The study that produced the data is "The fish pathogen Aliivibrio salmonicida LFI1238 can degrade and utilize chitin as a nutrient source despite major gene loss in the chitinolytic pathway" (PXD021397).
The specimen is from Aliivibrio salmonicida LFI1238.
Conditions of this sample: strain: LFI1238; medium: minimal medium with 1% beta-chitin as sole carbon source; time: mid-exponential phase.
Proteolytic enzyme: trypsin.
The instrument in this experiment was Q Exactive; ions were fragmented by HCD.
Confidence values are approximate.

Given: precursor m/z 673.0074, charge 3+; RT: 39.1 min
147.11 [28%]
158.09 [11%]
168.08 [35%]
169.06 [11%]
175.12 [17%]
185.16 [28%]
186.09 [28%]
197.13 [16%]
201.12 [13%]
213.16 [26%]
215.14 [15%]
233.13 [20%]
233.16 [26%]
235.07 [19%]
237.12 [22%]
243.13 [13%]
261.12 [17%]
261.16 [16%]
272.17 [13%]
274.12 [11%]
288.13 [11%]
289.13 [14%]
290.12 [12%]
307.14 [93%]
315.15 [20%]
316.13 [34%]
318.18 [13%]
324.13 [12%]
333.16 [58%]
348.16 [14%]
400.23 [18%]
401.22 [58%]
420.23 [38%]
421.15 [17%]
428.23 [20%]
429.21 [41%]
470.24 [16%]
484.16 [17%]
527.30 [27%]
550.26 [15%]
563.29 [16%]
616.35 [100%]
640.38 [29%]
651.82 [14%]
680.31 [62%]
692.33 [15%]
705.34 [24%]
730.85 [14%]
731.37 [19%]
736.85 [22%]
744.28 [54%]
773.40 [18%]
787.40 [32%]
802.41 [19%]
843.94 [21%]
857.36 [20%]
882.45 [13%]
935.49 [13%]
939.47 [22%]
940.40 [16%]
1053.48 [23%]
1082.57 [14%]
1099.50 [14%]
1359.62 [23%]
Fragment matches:
- y1+, 147.11
- a2+, 158.09
- b2-H2O+, 168.08
- b2-NH3+, 169.06
- int. IV-CO, 185.16
- b2+, 186.09
- int. PV, 197.13
- int. IV, 213.16
- int. PY-CO, 233.13
- int. FI-CO, 233.16
- int. PY, 261.12
- int. FI, 261.16
- int. LC(+57.02), 274.12
- y2-H2O+, 289.13
- y2-NH3+, 290.12
- y2+, 307.14
- b3-H2O+, 315.15
- b3-NH3+, 316.13
- int. GFI, 318.18
- int. HAD, 324.13
- b3+, 333.16
- y3+, 420.23
- int. PYC(+57.02), 421.15
- b4-H2O+, 428.23
- b4-NH3+, 429.21
- y8++, 470.24
- int. C(+57.02)HAD, 484.16
- b5-H2O+, 527.30
- y9++, 550.26
- y5+, 616.35
- b6-H2O+, 640.38
- y11++, 680.31
- b12-H2O++, 692.33
- y6+, 731.37
- y12++, 736.85
- int. PYC(+57.02)HAD, 744.28
- y7+, 802.41
- y8+, 939.47
- y9+, 1099.50
- y11+, 1359.62
Best hit: QGFIVLPYC(+57.02)HADPVLC(+57.02)K (confidence 99%)
Modifications: carbamidomethylation on C9 and carbamidomethylation on C16
Molecular formula: C92H141N23O24S2
Mass error: +2.1 ppm
Backbone bonds with an ion: 12 of 16
Source protein: Thiazole synthase (thiG, B6EGV5)
Position in protein: 125-141
Species: Aliivibrio salmonicida
Order not fixed by the main ion series: Q1-G2, I4-V5, P7-Y8, P13-V14